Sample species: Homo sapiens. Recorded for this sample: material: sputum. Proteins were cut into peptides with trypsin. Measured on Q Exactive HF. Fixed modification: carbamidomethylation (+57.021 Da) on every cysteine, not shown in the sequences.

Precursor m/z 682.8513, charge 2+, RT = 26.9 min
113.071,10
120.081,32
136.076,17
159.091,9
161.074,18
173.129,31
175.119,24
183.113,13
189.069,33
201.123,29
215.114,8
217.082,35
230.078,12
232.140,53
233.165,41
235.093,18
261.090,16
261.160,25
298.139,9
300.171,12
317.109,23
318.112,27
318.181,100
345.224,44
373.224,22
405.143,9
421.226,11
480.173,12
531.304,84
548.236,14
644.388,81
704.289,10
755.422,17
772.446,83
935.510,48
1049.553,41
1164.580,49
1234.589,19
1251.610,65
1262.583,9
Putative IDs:
1. ISDNYQLWLGR (confident, 99%)
Mass error: -0.3 ppm; Matched intensity: 65%; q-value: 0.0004; From protein: Kallikrein-1 (KLK1, P06870); Organism: Homo sapiens; Order not shown by the fragments: none
Ion assignments:
y4	531.304
y6	772.446
y5	644.388
y10	1251.610
y2	232.140
y9	1164.580
y7	935.510
y3	345.224
y8	1049.553
a2	173.129
b2	201.123
y1	175.119
int. SDN	317.109
y10-NH3	1234.589
Y immonium	136.076
y6-NH3	755.422
b2-H2O	183.113
int. DN	230.078
int. SDNY	480.173
int. LW	300.171
b6-NH3	704.289
W immonium	159.091
b3-H2O	298.139
y2-NH3	215.114